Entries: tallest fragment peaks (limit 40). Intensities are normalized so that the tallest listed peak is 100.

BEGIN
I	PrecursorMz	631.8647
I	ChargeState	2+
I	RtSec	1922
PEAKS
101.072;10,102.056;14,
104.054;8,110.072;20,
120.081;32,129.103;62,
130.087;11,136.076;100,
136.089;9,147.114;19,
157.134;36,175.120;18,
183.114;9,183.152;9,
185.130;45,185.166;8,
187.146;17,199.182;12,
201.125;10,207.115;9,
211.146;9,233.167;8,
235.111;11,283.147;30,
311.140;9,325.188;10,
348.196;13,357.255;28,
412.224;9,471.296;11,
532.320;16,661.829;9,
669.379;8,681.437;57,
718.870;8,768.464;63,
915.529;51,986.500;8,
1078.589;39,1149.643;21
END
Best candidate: IAYFSPLNPLK
Reliability: 0.99
Mods: none | Formula: C62H95N13O15 | Matched intensity: 79% | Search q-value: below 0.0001 | Source protein: Glycosyl transferase, family 1 (DEACI_0194, A0A8S0W1M8) | Organism: Acididesulfobacillus acetoxydans | Order taken from the database: P6-L7, P9-L10
Assignments:
mz,ion
120.081,immonium F
129.103,y(1)-H2O
130.087,y(1)-NH3
136.076,immonium Y
147.114,y(1)
157.134,a(2)
183.152,PL-CO internal
185.130,b(2)
207.115,AY-CO internal
211.146,PL internal
235.111,AY internal
283.147,YF-CO internal
311.140,YF internal
325.188,PLN internal
348.196,b(3)
357.255,y(3)
412.224,SPLN internal
471.296,y(4)
681.437,y(6)
768.464,y(7)
915.529,y(8)
986.500,b(9)-NH3
1078.589,y(9)
1149.643,y(10)

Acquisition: Sample from Acididesulfobacillus acetoxydans. Sample conditions: strain: DSM 29876; material: cells; medium: anoxic basal medium with glycerol and yeast extract; time: mid-exponential phase; treatment: nitrate as electron acceptor (20 mM nitrate). The digestion used trypsin. How were the spectra acquired? On Orbitrap Exploris 480, using HCD.